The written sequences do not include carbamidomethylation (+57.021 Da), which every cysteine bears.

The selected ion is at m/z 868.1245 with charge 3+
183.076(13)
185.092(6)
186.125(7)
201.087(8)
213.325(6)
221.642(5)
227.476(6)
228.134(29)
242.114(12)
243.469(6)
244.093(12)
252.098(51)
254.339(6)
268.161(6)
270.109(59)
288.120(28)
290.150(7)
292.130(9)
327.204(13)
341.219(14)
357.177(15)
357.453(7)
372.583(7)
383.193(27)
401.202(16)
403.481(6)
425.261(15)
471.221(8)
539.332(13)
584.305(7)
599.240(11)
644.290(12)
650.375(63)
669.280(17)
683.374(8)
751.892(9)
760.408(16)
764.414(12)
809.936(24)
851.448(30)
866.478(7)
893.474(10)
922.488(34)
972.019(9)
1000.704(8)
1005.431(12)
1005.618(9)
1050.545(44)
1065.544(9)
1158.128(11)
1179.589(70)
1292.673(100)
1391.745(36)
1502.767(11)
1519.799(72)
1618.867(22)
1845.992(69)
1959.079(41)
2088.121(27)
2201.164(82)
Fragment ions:
y3: 425.261
y5: 650.375
y6: 764.414
y7: 851.448
y8: 922.488
y9: 1050.545
y10: 1179.589
y11: 1292.673
y12: 1391.745
y13: 1519.799
y13++: 760.408
y14: 1618.867
y14++: 809.936
y15++: 866.478
y16: 1845.992
y17: 1959.079
y18: 2088.121
y20++: 1158.128
b2: 201.087
b3: 288.120
b4: 401.202
b6: 644.290
y13-NH3: 1502.767
y13-NH3++: 751.892
b2-H2O: 183.076
b3-H2O: 270.109
b4-H2O: 383.193
int LN: 228.134
int NE: 244.093
int NLV: 327.204
int LNL: 341.219
int LNE: 357.177
int NELN: 471.221
Putative peptide: [Acetyl]-ASSLNELNLVQVLEQASNPQHIR - 99%
Mods: acetylation on the N-terminus
Formula: C111H184N34O38
Calculated monoisotopic mass: 2601.3511 Da
Precursor error: +0.2 ppm
Bonds covered: 18 of 22
Organism: Saccharomyces cerevisiae
Neutral mass: 2601.352 Da
Stretches of unproven order: A1-S2, P19-Q20, H21-R23

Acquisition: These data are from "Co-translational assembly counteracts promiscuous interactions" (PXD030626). organism=Saccharomyces cerevisiae. Sample details: material: affinity pull-down eluate. Proteolytic enzyme: trypsin. Note that the instrument was Orbitrap Fusion Lumos. Fragment m/z values are singly charged equivalents where a charge could be assigned, and as recorded otherwise.